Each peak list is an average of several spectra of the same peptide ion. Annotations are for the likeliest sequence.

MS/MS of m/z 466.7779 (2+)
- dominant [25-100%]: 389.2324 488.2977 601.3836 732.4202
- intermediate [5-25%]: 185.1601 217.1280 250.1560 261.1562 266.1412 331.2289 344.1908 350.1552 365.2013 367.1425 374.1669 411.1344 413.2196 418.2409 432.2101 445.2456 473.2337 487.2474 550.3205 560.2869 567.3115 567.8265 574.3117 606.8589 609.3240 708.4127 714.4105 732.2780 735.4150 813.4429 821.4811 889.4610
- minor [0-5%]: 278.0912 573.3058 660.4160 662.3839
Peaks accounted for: {"internal-MLV": 344.19, "y3": 389.23, "b4": 445.25, "internal-MLVE": 473.23, "y4": 488.30, "y5": 601.38, "y6-H2O": 714.41, "y6": 732.42}
Hits:
1. SIMLVELK [99%]
Matched intensity: 49%; Cleavages seen: 4 of 7

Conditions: Sampled organism(s): Zea mays. Fragmented by CID.